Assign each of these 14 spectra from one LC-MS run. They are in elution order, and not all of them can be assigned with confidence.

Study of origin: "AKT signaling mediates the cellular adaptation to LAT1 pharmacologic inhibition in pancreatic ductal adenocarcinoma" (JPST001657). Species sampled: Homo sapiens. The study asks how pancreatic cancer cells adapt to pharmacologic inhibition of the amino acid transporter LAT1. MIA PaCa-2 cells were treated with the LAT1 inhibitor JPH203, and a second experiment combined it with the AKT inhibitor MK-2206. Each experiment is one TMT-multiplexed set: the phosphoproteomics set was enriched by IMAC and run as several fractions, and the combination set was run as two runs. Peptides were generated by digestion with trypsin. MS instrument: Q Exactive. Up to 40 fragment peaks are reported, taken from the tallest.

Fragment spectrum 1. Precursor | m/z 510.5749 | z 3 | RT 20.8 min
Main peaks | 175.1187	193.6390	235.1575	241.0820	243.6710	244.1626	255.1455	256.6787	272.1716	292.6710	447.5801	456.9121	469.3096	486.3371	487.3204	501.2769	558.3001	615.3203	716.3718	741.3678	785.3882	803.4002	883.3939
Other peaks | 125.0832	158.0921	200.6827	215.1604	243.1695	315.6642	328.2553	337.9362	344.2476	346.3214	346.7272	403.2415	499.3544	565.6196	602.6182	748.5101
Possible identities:
1. [TMT6plex]-RM[Oxidation]NS[Phospho]TGGQTPR 0.70
2. [TMT6plex]-RM[Oxidation]NST[Phospho]GGQTPR 0.25
Localization is not certain.
Source protein: Protein IWS1 homolog (IWS1, Q96ST2) | Taxon: Homo sapiens
Assigned peaks, taking the likeliest candidate: 158.0921 is y1-NH3 | 175.1187 is y1 | 193.6390 is b1(2+) | 255.1455 is y2-NH3 | 272.1716 is y2 | 315.6642 is b3-NH3(2+) | 469.3096 is b2-CH4SO | 501.2769 is y4 | 558.3001 is y5 | 615.3203 is y6 | 716.3718 is y7 | 785.3882 is y8-H3PO4

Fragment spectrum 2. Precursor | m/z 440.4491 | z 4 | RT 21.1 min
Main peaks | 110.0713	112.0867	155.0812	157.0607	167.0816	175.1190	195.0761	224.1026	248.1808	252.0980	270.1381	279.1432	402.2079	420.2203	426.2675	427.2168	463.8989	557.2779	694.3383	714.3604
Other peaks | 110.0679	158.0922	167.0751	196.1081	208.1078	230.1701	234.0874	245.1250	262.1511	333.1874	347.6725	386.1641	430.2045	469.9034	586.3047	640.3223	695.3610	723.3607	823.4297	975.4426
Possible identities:
1. [TMT6plex]-SS[Phospho]PGAGPSDHHSASR 0.50
2. [TMT6plex]-SSPGAGPS[Phospho]DHHSASR 0.30
3. [TMT6plex]-S[Phospho]SPGAGPSDHHSASR 0.10
Localization is not certain.
Source protein: Lysine-specific demethylase 2A (KDM2A, Q9Y2K7) | Taxon: Homo sapiens
Assigned peaks, taking the likeliest candidate: 110.0713 is immonium H | 112.0867 is immonium R-NH3 | 155.0812 is PG internal | 158.0922 is y1-NH3 | 175.1190 is y1 | 230.1701 is whole tag | 245.1250 is y2-NH3 | 262.1511 is y2 | 270.1381 is y5-H2O(2+) | 279.1432 is y5(2+) | 333.1874 is y3 | 347.6725 is y6(2+) | 402.2079 is y4-H2O | 420.2203 is y4 | 557.2779 is y5 | 694.3383 is y6 | 975.4426 is y9-H2O

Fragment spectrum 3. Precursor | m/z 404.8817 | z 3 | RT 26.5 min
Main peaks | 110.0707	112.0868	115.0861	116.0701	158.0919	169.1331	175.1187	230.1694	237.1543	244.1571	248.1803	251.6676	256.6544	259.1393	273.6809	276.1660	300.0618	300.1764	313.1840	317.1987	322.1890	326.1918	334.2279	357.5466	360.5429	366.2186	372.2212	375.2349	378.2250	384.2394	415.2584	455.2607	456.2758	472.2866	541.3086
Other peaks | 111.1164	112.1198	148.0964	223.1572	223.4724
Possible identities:
1. [TMT6plex]-SRTS[Phospho]PVTR 0.95
Modified residues: a TMT 6/10/11-plex tag on the N-terminus and phosphorylation on S4 | Explained intensity: 48% | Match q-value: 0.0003 | Source protein: Serine/arginine repetitive matrix protein 2 (SRRM2, Q9UQ35) | Taxon: Homo sapiens
Assigned peaks: 112.0868 is immonium R-NH3 | 158.0919 is y1-NH3 | 175.1187 is y1 | 230.1694 is whole tag | 237.1543 is b2(2+) | 259.1393 is y2-NH3 | 276.1660 is y2 | 317.1987 is b1 | 322.1890 is b4-H3PO4(2+) | 372.2212 is prec-H3PO4(3+) | 375.2349 is y3 | 455.2607 is y4-NH3 | 456.2758 is b2-NH3 | 472.2866 is y4 | 541.3086 is y5-H3PO4

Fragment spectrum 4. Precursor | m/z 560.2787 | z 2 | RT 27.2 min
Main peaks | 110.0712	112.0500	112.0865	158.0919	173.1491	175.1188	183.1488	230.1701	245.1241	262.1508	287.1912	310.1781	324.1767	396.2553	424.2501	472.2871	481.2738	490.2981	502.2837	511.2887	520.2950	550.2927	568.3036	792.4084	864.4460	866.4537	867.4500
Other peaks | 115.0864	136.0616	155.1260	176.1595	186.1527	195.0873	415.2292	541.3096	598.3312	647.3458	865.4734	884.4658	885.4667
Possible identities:
1. [TMT6plex]-GHGS[Phospho]PISR 0.99
Modified residues: a TMT 6/10/11-plex tag on the N-terminus and phosphorylation on S4 | Explained intensity: 58% | Source protein: Zinc finger protein 391 (ZNF391, Q9UJN7) | Taxon: Homo sapiens
Assigned peaks: 110.0712 is immonium H | 112.0865 is immonium R-NH3 | 158.0919 is y1-NH3 | 175.1188 is y1 | 195.0873 is HG internal | 230.1701 is whole tag | 245.1241 is y2-NH3 | 262.1508 is y2 | 287.1912 is b1 | 324.1767 is b5-H3PO4(2+) | 396.2553 is a2 | 424.2501 is b2 | 472.2871 is y4 | 481.2738 is b3 | 511.2887 is prec-H3PO4(2+) | 541.3096 is y5-H3PO4 | 550.2927 is b4-H3PO4 | 598.3312 is y6-H3PO4 | 647.3458 is b5-H3PO4

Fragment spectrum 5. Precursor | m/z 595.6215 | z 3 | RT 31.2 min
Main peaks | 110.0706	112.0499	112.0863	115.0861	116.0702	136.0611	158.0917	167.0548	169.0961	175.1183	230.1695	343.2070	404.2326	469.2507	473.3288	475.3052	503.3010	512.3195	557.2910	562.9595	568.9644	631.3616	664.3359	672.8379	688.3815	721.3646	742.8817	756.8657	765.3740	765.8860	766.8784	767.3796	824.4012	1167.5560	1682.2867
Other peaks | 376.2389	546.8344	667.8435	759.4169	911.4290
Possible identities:
1. [TMT6plex]-SSVQGASSREGS[Phospho]PAR 0.95
Modified residues: a TMT 6/10/11-plex tag on the N-terminus and phosphorylation on S12 | Explained intensity: 57% | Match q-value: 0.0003 | Source protein: BAG family molecular chaperone regulator 3 (BAG3, O95817) | Taxon: Homo sapiens
Assigned peaks: 112.0863 is immonium R-NH3 | 158.0917 is y1-NH3 | 169.0961 is PA internal | 175.1183 is y1 | 230.1695 is whole tag | 343.2070 is y3 | 376.2389 is a2 | 404.2326 is b2 | 469.2507 is y5-H3PO4 | 475.3052 is a3 | 503.3010 is b3 | 562.9595 is prec-H3PO4(3+) | 631.3616 is b4 | 672.8379 is b12-H3PO4(2+) | 688.3815 is b5 | 721.3646 is b13-H3PO4(2+) | 759.4169 is b6

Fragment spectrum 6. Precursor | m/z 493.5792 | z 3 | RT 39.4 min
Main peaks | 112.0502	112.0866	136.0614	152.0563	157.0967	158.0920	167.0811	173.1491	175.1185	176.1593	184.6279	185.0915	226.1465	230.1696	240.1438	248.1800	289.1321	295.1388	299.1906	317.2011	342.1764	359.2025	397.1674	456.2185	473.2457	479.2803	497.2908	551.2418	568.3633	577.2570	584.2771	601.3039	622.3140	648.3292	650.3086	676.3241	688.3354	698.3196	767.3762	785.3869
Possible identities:
1. [TMT6plex]-S[Phospho]PTVPSQNPSR 0.99
Modified residues: a TMT 6/10/11-plex tag on the N-terminus and phosphorylation on S1 | Explained intensity: 64% | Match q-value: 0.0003 | Source protein: Histone-lysine N-methyltransferase 2A (KMT2A, Q03164) | Taxon: Homo sapiens
Assigned peaks: 112.0866 is immonium R-NH3 | 157.0967 is PS-CO internal | 158.0920 is y1-NH3 | 167.0811 is PS-H2O internal | 175.1185 is y1 | 185.0915 is PS internal | 230.1696 is whole tag | 342.1764 is y3-NH3 | 359.2025 is y3 | 397.1674 is b1 | 456.2185 is y4-NH3 | 473.2457 is y4 | 497.2908 is b3-H3PO4 | 577.2570 is b3-H2O | 584.2771 is y5-NH3 | 601.3039 is y5 | 676.3241 is b4-H2O | 688.3354 is y6 | 767.3762 is y7-H2O | 785.3869 is y7

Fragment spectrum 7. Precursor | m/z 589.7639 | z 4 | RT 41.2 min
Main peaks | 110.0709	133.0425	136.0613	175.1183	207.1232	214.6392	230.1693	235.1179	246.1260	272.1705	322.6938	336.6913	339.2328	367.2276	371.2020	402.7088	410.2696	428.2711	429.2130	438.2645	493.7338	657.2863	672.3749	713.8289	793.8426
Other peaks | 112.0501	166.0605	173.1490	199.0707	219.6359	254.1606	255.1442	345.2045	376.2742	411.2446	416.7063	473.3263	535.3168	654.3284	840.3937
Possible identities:
1. [TMT6plex]-HAPHC[Carbamidomethyl]LS[Phospho]EEEGEQDRPR 0.99
Modified residues: a TMT 6/10/11-plex tag on the N-terminus, carbamidomethylation on C5 and phosphorylation on S7 | Explained intensity: 80% | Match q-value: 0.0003 | Source protein: DnaJ homolog subfamily B member 6 (DNAJB6, O75190) | Taxon: Homo sapiens
Assigned peaks: 110.0709 is immonium H | 133.0425 is immonium C(cam) | 175.1183 is y1 | 207.1232 is PH-CO internal | 214.6392 is y3(2+) | 219.6359 is b2(2+) | 230.1693 is whole tag | 235.1179 is PH internal | 254.1606 is y2-H2O | 255.1442 is y2-NH3 | 272.1705 is y2 | 336.6913 is b4(2+) | 339.2328 is a1 | 367.2276 is b1 | 410.2696 is a2 | 411.2446 is y3-NH3 | 416.7063 is b5(2+) | 428.2711 is y3 | 429.2130 is y7(2+) | 438.2645 is b2 | 493.7338 is y8(2+) | 535.3168 is b3 | 654.3284 is y5-NH3 | 657.2863 is y11-H3PO4(2+) | 672.3749 is b4 | 713.8289 is y12-H3PO4(2+) | 793.8426 is y13-H3PO4(2+) | 840.3937 is y7-NH3

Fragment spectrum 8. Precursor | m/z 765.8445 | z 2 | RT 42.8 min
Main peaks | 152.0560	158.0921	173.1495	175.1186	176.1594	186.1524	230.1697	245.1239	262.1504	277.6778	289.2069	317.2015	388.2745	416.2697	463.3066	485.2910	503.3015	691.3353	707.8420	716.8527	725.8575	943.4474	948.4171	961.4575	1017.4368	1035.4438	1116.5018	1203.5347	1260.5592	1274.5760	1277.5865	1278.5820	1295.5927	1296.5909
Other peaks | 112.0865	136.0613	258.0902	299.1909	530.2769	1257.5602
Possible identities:
1. [TMT6plex]-SVS[Phospho]PC[Carbamidomethyl]SNVESR 0.99
Modified residues: a TMT 6/10/11-plex tag on the N-terminus, phosphorylation on S3 and carbamidomethylation on C5 | Explained intensity: 62% | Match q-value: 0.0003 | Source protein: Serine/arginine repetitive matrix protein 2 (SRRM2, Q9UQ35) | Taxon: Homo sapiens
Assigned peaks: 112.0865 is immonium R-NH3 | 158.0921 is y1-NH3 | 175.1186 is y1 | 230.1697 is whole tag | 245.1239 is y2-NH3 | 258.0902 is PC[Carbamidomethyl] internal | 262.1504 is y2 | 289.2069 is a1 | 317.2015 is b1 | 388.2745 is a2 | 416.2697 is b2 | 485.2910 is b3-H3PO4 | 691.3353 is y6 | 716.8527 is prec-H3PO4(2+) | 943.4474 is b7-H3PO4 | 948.4171 is y8 | 1017.4368 is y9-H3PO4 | 1116.5018 is y10-H3PO4

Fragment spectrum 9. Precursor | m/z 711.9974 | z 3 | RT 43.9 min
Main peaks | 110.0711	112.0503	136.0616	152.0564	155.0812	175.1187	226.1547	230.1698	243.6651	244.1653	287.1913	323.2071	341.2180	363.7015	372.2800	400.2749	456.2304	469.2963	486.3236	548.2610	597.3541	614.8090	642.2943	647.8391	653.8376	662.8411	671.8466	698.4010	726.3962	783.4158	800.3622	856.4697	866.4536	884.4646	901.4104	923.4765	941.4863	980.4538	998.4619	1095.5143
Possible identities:
1. [TMT6plex]-GLS[Phospho]QEGTGPPTSAGEGHSR 0.99
Modified residues: a TMT 6/10/11-plex tag on the N-terminus and phosphorylation on S3 | Explained intensity: 59% | Source protein: E3 ubiquitin-protein ligase RNF213 (RNF213, Q63HN8) | Taxon: Homo sapiens
Assigned peaks: 110.0711 is immonium H | 155.0812 is GP internal | 175.1187 is y1 | 230.1698 is whole tag | 287.1913 is b1 | 372.2800 is a2 | 400.2749 is b2 | 456.2304 is y4 | 469.2963 is b3-H3PO4 | 548.2610 is y11(2+) | 597.3541 is b4-H3PO4 | 642.2943 is y6 | 726.3962 is b5-H3PO4 | 783.4158 is b6-H3PO4 | 800.3622 is y8 | 884.4646 is b7-H3PO4 | 901.4104 is y9 | 941.4863 is b8-H3PO4 | 998.4619 is y10 | 1095.5143 is y11

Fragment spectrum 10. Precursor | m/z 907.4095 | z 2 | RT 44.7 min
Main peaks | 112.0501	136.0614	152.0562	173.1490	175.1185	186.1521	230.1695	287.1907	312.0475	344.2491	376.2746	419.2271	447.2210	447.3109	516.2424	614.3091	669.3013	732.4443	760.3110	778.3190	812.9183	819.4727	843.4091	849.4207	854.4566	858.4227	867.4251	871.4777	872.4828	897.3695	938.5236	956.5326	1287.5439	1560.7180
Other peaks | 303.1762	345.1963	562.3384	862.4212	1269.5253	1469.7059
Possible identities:
1. [TMT6plex]-GC[Carbamidomethyl]S[Phospho]EDHSGLDAK[TMT6plex] 0.99
Modified residues: a TMT 6/10/11-plex tag on the N-terminus, carbamidomethylation on C2, phosphorylation on S3 and a TMT 6/10/11-plex tag on K12 | Explained intensity: 49% | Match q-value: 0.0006 | Source protein: Protein PRRC2B (PRRC2B, Q5JSZ5) | Taxon: Homo sapiens
Assigned peaks: 230.1695 is whole tag | 287.1907 is b1 | 376.2746 is y1 | 419.2271 is a2 | 447.2210 is b2 | 447.3109 is y2 | 516.2424 is b3-H3PO4 | 562.3384 is y3 | 732.4443 is y5 | 760.3110 is b5-H3PO4 | 819.4727 is y6 | 858.4227 is prec-H3PO4(2+) | 897.3695 is b6-H3PO4 | 938.5236 is y7-H2O | 956.5326 is y7 | 1269.5253 is b10-H3PO4

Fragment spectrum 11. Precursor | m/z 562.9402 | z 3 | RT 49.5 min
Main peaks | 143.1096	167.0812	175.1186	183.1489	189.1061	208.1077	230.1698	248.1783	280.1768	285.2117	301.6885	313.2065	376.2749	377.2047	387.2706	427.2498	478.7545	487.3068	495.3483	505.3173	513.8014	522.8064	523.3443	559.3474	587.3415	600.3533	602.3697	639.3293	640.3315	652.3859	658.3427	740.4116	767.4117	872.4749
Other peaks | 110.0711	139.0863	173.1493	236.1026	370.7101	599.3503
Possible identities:
1. [TMT6plex]-M[Oxidation]PIEDSS[Phospho]PEK[TMT6plex] 0.60
2. [TMT6plex]-M[Oxidation]PIEDS[Phospho]SPEK[TMT6plex] 0.40
Localization is not certain.
Source protein: Nuclear receptor corepressor 1 (NCOR1, O75376) | Taxon: Homo sapiens
Assigned peaks, taking the likeliest candidate: 230.1698 is whole tag | 301.6885 is y3(2+) | 376.2749 is y1 | 377.2047 is b1 | 487.3068 is y2-H2O | 505.3173 is y2 | 523.3443 is b3-CH4SO | 559.3474 is a3 | 587.3415 is b3 | 602.3697 is y3 | 652.3859 is b4-CH4SO | 767.4117 is b5-CH4SO

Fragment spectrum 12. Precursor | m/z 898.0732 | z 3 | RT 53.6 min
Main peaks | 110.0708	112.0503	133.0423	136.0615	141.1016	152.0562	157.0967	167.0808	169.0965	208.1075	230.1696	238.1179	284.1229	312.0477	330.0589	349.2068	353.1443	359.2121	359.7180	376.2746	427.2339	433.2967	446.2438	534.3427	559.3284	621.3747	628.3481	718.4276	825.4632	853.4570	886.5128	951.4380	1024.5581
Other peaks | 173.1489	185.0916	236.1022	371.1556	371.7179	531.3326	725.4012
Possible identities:
1. [TMT6plex]-ESIS[Phospho]PQPADSAC[Carbamidomethyl]SS[Phospho]PAPSTGK[TMT6plex] 0.65
2. [TMT6plex]-ESIS[Phospho]PQPADSAC[Carbamidomethyl]S[Phospho]SPAPSTGK[TMT6plex] 0.20
3. [TMT6plex]-ESIS[Phospho]PQPADS[Phospho]AC[Carbamidomethyl]SSPAPSTGK[TMT6plex] 0.15
Localization is not certain.
Source protein: Sentrin-specific protease 6 (SENP6, Q9GZR1) | Taxon: Homo sapiens
Assigned peaks, taking the likeliest candidate: 133.0423 is immonium C(cam) | 141.1016 is PA-CO internal | 157.0967 is PS-CO internal | 167.0808 is PS-H2O internal | 169.0965 is PA internal | 185.0916 is PS internal | 230.1696 is whole tag | 284.1229 is PAD internal | 359.2121 is b1 | 359.7180 is y5(2+) | 371.1556 is PADS internal | 376.2746 is y1 | 433.2967 is y2 | 446.2438 is b2 | 531.3326 is a3 | 534.3427 is y3 | 559.3284 is b3 | 621.3747 is y4 | 628.3481 is b4-H3PO4 | 718.4276 is y5 | 725.4012 is b5-H3PO4 | 853.4570 is b6-H3PO4 | 886.5128 is y7 | 951.4380 is b6

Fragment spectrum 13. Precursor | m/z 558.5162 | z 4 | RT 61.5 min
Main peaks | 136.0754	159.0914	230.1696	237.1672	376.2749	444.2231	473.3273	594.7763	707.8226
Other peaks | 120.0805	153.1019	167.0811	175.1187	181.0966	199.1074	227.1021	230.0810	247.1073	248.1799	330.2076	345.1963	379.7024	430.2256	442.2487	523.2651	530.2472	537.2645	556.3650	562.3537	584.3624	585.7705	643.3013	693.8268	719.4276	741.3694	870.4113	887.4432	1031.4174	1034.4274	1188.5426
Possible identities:
1. [TMT6plex]-NREEEWDPEYT[Phospho]PK[TMT6plex] 0.98
Modified residues: a TMT 6/10/11-plex tag on the N-terminus, phosphorylation on T11 and a TMT 6/10/11-plex tag on K13 | Explained intensity: 79% | Source protein: Thyroid hormone receptor-associated protein 3 (THRAP3, Q9Y2W1) | Taxon: Homo sapiens
Assigned peaks: 136.0754 is immonium Y | 159.0914 is immonium W | 199.1074 is PE-CO internal | 227.1021 is PE internal | 230.1696 is whole tag | 237.1672 is y2(2+) | 376.2749 is y1 | 379.7024 is b4(2+) | 444.2231 is b5(2+) | 473.3273 is y2 | 537.2645 is b6(2+) | 556.3650 is y3-H3PO4 | 585.7705 is b7-H2O(2+) | 594.7763 is b7(2+) | 643.3013 is b8(2+) | 707.8226 is b9(2+) | 719.4276 is y4-H3PO4 | 741.3694 is b4-NH3 | 870.4113 is b5-NH3 | 887.4432 is b5 | 1188.5426 is b7

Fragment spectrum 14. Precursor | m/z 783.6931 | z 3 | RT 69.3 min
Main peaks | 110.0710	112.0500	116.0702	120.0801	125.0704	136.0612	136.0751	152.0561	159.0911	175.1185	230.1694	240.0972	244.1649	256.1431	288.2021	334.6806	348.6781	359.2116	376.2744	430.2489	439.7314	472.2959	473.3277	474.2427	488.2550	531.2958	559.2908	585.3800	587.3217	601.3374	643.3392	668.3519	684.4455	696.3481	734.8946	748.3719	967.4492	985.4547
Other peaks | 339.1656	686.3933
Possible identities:
1. [TMT6plex]-EAEHLSSPWGESS[Phospho]PEELR 0.50
2. [TMT6plex]-EAEHLS[Phospho]SPWGESSPEELR 0.20
3. [TMT6plex]-EAEHLSSPWGES[Phospho]SPEELR 0.15
4. [TMT6plex]-EAEHLSS[Phospho]PWGESSPEELR 0.05
Localization is not certain.
Source protein: GATOR2 complex protein WDR59 (WDR59, Q6PJI9) | Taxon: Homo sapiens
Assigned peaks, taking the likeliest candidate: 110.0710 is immonium H | 159.0911 is immonium W | 175.1185 is y1 | 230.1694 is whole tag | 288.2021 is y2 | 348.6781 is b4(2+) | 359.2116 is b1 | 430.2489 is b2 | 439.7314 is b6-H2O(2+) | 531.2958 is a3 | 559.2908 is b3 | 643.3392 is y5 | 668.3519 is a4 | 696.3481 is b4 | 985.4547 is y9-H3PO4